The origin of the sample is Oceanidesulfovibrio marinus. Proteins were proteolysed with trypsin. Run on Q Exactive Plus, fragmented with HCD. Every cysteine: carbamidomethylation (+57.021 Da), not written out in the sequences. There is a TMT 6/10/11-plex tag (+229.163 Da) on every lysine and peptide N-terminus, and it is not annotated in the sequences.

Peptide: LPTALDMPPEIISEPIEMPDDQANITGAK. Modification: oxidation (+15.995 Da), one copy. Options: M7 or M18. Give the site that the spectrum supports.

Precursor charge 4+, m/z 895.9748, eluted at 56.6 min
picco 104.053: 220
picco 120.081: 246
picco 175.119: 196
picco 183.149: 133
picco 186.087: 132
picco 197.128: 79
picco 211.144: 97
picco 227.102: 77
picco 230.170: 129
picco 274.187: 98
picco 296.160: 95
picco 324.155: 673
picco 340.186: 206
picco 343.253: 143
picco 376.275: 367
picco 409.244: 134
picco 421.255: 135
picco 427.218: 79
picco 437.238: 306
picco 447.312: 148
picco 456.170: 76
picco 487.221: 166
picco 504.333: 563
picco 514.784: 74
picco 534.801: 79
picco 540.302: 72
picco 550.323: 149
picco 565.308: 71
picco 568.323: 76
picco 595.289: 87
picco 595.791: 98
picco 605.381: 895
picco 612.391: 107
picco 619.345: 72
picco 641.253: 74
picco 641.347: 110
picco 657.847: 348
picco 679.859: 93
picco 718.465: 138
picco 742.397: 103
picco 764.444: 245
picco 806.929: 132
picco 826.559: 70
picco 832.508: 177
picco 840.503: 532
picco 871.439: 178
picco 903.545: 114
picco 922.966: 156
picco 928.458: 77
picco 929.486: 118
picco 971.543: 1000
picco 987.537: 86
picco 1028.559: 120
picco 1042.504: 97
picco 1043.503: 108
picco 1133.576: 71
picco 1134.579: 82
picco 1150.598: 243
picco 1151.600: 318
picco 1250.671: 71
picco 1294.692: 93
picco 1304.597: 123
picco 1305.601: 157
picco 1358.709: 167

For y15++ at 922.966, b7 at 971.543 and b10 at 1294.692, M18 gives a match and placement on M7 gives none. The residue carrying it is M18: LPTALDMPPEIISEPIEM(ox)PDDQANITGAK.

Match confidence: 0.90
Labelled peaks: {"104.053": "immonium M", "183.149": "PI-CO internal", "186.087": "AN internal", "211.144": "PI internal", "227.102": "PE internal", "230.170": "tag ion", "324.155": "PPE internal", "340.186": "PEI internal", "343.253": "b1", "376.275": "y1", "427.218": "ISEP internal", "437.238": "PPEI internal", "447.312": "y2", "456.170": "PDDQ internal", "487.221": "PIEM(ox) internal", "504.333": "y3", "550.323": "PPEII internal", "565.308": "y9-NH3++", "605.381": "y4", "612.391": "b4", "641.253": "PDDQAN internal", "679.859": "y11++", "718.465": "y5", "832.508": "y6", "840.503": "b6", "903.545": "y7", "922.966": "y15++", "971.543": "b7", "1294.692": "b10", "1358.709": "y11"}
Looks chimeric with: FYTTEGNFDMVGNNTPVFFVR [z=3] - y1 175.119, y2 274.187, y3 421.255, b2 540.302, y4 568.323, b3 641.347, b4 742.397, y6 764.444, b5 871.439, b6 928.458, b7 1042.504, y10 1150.598, b9 1304.597